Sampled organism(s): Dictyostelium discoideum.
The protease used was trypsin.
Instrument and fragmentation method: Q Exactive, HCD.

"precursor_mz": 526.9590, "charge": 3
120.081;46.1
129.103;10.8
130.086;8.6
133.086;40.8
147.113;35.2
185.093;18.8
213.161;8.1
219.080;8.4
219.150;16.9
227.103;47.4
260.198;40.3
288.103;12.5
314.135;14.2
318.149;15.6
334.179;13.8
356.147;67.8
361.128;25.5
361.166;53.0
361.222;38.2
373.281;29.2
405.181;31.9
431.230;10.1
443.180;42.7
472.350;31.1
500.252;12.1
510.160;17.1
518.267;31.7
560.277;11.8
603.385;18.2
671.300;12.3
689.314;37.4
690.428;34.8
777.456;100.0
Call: VFSPEEISSMVLLK
Match confidence: 99%
Mods: none
Elemental formula: C72H119N15O22S
Theoretical neutral mass: 1577.8375 Da
Precursor mass error: +11.2 ppm
Explained intensity: 74%
Precursor neutral mass: 1577.855 Da
Stretches of unproven order: V1-S3, S9-M10
Peak labels:
y7: 777.456
int(PEE): 356.147
int(PE): 227.103
Imm-F: 120.081
int(SPEE): 443.180
y2: 260.198
b6: 689.314
y1: 147.113
y6: 690.428
int(SSMV): 405.181
y4: 472.350
y3: 373.281
int(SP): 185.093
a2: 219.150
int(SMV): 318.149
int(SPE): 314.135
b3: 334.179
b6-18: 671.300
b5: 560.277
y1-18: 129.103
b4: 431.230
y1-17: 130.086
int(SM): 219.080
int(VL): 213.161